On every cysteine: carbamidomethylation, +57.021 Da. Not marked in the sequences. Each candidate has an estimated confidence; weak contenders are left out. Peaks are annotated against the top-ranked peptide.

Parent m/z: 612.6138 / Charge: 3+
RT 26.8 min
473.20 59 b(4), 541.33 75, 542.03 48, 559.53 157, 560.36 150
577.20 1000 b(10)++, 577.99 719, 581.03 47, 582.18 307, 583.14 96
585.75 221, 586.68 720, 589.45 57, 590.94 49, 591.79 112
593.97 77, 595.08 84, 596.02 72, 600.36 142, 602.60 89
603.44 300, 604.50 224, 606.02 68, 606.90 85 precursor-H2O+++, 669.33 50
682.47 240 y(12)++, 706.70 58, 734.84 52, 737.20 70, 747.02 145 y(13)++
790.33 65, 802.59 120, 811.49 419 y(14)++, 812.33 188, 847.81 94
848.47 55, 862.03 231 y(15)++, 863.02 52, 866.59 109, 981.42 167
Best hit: ITEEGVEFCSHLDGSR (strong)
Modified residues: only the fixed ones | Precursor error: +2.2 ppm | Intensity explained: 31% | Backbone bonds with an ion: 5 of 15 | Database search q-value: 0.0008 | Organism: Eubacterium limosum | Order not fixed by the main ion series: G5-S10, H11-R16

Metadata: Derived from Eubacterium limosum. Recorded for this sample: strain: ATCC 8486; genome: CP019962.1; material: cells; treatment: gamma-butyrobetaine as growth substrate; dose: 50 mM; medium: defined anaerobic low salt medium. Enzyme used for proteolysis: trypsin. What were the spectra measured on? Orbitrap Fusion. Fragments were measured at unit resolution, so match them within 0.5 m/z.